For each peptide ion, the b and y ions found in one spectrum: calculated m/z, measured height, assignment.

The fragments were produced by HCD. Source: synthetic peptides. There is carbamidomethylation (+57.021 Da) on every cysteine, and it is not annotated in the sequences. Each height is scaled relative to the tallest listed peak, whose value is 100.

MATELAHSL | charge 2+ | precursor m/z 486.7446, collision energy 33
{110.071, 43} <Imm-H>, {132.102, 9} <y1+>, {203.085, 71} <b2+>, {219.134, 17} <y2+>, {304.133, 14} <b3+>, {356.193, 100} <y3+>, {385.706, 3} <y7++>, {421.197, 3} <b8++>,
{427.230, 43} <y4+>, {540.314, 51} <y5+>, {669.357, 39} <y6+>, {770.404, 82} <y7+>, {841.441, 59} <y8+>

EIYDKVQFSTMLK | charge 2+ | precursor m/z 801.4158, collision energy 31
{147.113, 68} <y1+>, {243.134, 77} <b2+>, {260.197, 62} <y2+>, {391.237, 14} <y3+>, {492.285, 18} <y4+>, {521.224, 17} <b4+>, {541.307, 25} <y9++>, {579.317, 31} <y5+>,
{680.352, 77} <y11++>, {726.385, 100} <y6+>, {736.895, 29} <y12++>, {748.388, 32} <b6+>, {854.444, 74} <y7+>, {953.512, 87} <y8+>, {1081.607, 43} <y9+>, {1196.634, 55} <y10+>,
{1359.698, 51} <y11+>

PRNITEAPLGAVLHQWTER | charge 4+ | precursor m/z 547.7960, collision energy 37
{175.119, 37} <y1+>, {241.148, 8} <b4++>, {254.161, 20} <b2+>, {291.672, 14} <b5++>, {356.193, 15} <b6++>, {368.204, 21} <b3+>, {391.711, 12} <b7++>, {405.209, 18} <y3+>,
{428.707, 29} <y6++>, {440.238, 5} <b8++>, {469.589, 16} <y12+++>, {481.288, 23} <b4+>, {485.249, 23} <y7++>, {534.783, 18} <y8++>, {570.301, 11} <y9++>, {582.336, 20} <b5+>,
{591.289, 33} <y4+>, {598.812, 85} <y10++>, {655.354, 36} <y11++>, {703.881, 28} <y12++>, {711.378, 100} <b6+>, {719.347, 55} <y5+>, {782.416, 67} <b7+>, {856.406, 79} <y6+>,
{969.490, 54} <y7+>, {1068.558, 14} <y8+>, {1196.617, 20} <y10+>, {1309.701, 8} <y11+>

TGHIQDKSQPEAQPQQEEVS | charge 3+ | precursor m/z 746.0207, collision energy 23
{106.050, 3} <y1+>, {205.118, 17} <y2+>, {296.135, 3} <b3+>, {334.161, 2} <y3+>, {409.219, 4} <b4+>, {463.203, 2} <y4+>, {498.249, 7} <b9++>, {537.278, 3} <b5+>,
{591.262, 2} <y5+>, {611.297, 6} <b11++>, {646.815, 15} <b12++>, {652.305, 3} <b6+>, {710.844, 100} <b13++>, {759.371, 5} <b14++>, {816.373, 16} <y7+>, {823.400, 52} <b15++>,
{867.432, 1} <b8+>, {887.429, 30} <b16++>, {914.421, 1} <y16++>, {944.432, 3} <y8+>, {951.951, 26} <b17++>, {995.490, 7} <b9+>, {1016.472, 99} <b18++>, {1066.006, 2} <b19++>,
{1221.586, 1} <b11+>, {1241.564, 2} <y11+>, {1292.623, 2} <b12+>, {1420.682, 9} <b13+>

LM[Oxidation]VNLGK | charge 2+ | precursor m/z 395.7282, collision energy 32
{147.113, 31} <y1+>, {204.134, 68} <y2+>, {261.127, 30} <b2+>, {317.218, 57} <y3+>, {339.186, 1} <y6++>, {360.195, 5} <b3+>, {431.261, 56} <y4+>, {474.238, 20} <b4+>,
{530.330, 100} <y5+>, {677.365, 58} <y6+>

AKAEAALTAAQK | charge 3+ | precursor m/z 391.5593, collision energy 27
{147.113, 10} <y1+>, {200.139, 9} <b2+>, {200.613, 1} <b4++>, {209.126, 3} <y4++>, {236.132, 2} <b5++>, {259.650, 13} <y5++>, {271.176, 5} <b3+>, {271.650, 3} <b6++>,
{275.171, 11} <y2+>, {316.192, 3} <y6++>, {328.192, 2} <b7++>, {346.208, 41} <y3+>, {378.716, 4} <b8++>, {400.219, 10} <b4+>, {417.246, 57} <y4+>, {471.256, 27} <b5+>,
{513.783, 1} <b11++>, {518.293, 100} <y5+>, {542.293, 73} <b6+>, {551.317, 1} <y11++>, {631.377, 17} <y6+>, {655.377, 18} <b7+>, {702.414, 1} <y7+>, {756.425, 5} <b8+>,
{773.452, 1} <y8+>, {827.462, 1} <b9+>